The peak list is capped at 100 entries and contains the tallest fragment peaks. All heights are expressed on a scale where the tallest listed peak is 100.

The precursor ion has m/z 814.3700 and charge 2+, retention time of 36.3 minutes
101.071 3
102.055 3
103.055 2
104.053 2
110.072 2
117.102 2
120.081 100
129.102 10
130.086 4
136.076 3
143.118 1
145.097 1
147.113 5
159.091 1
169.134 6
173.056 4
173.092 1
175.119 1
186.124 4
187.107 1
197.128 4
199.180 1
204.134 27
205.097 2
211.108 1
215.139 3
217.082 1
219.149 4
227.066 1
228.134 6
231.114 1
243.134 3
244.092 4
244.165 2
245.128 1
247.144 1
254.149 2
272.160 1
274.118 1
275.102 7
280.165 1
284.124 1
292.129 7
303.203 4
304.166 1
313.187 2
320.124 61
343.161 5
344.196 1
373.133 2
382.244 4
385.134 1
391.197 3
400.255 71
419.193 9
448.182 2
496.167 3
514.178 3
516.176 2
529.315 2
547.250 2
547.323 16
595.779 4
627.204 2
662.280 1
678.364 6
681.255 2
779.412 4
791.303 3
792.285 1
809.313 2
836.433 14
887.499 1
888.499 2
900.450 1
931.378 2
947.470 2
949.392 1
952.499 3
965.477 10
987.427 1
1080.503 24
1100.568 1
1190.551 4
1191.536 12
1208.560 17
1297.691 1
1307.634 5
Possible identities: {"DGFVQDEGTMFPVGK as its M+1 isotope": "very likely, 90%"}
Molecular formula: C72H107N17O24S
Neutral mass: 1626.725 Da (M+1 peak)
Ion assignments: 147.11: y1+, 204.13: y2+, 303.20: y3+, 400.26: y4+, 547.32: y5+, 678.36: y6+, 779.41: y7+, 836.43: y8+, 965.48: y9+, 1080.50: y10+, 1208.56: y11+, 1307.63: y12+, 173.06: b2+, 320.12: b3+, 419.19: b4+, 547.25: b5+, 662.28: b6+, 949.39: b9+, 129.10: y1-H2O+, 130.09: y1-NH3+, 186.12: y2-H2O+, 187.11: y2-NH3+, 382.24: y4-H2O+, 947.47: y9-H2O+, 1190.55: y11-H2O+, 1191.54: y11-NH3+, 595.78: y11-H2O++, 931.38: b9-H2O+, 292.13: a3+, 391.20: a4+, 169.13: int. PV-CO, 197.13: int. PV, 205.10: int. GF, 219.15: int. FV-CO, 228.13: int. VQ, 244.09: int. QD, 245.13: int. FP, 247.14: int. FV, 254.15: int. PVG, 304.17: int. GFV, 343.16: int. VQD, 344.20: int. FPV, 373.13: int. QDE, 101.07: immonium Q, 102.06: immonium E, 104.05: immonium M, 120.08: immonium F

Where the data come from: Derived from Homo sapiens. Sample conditions: material: blood plasma; clinical group: obesity; extract: undepleted plasma digest. Protease for the digest: trypsin. Tandem mass spectra were obtained by HCD.